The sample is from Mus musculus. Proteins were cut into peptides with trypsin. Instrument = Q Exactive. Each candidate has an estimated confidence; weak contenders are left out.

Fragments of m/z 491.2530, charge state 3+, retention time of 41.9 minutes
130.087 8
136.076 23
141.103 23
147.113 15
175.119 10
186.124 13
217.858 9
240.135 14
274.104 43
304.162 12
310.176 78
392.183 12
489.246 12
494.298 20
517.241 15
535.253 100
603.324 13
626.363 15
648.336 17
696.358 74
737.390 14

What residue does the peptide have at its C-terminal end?
K, that is, lysine.

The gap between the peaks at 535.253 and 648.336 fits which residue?
Spacing 113.083 -> leucine or isoleucine (L/I), residue mass 113.084.

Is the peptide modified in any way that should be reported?
Yes, the peptide carries carbamidomethylation on the N-terminus.

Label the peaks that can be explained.
130.087 -> y1-NH3, 136.076 -> Y immonium, 147.113 -> y1, 186.124 -> b1, 240.135 -> b2-NH3, 274.104 -> int SDA, 310.176 -> y2, 392.183 -> int YDL, 494.298 -> y4, 517.241 -> b4-H2O, 535.253 -> b4, 648.336 -> b5, 696.358 -> y6

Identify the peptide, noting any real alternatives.
(cam)-KAYDLQSDAIYK, probability 0.85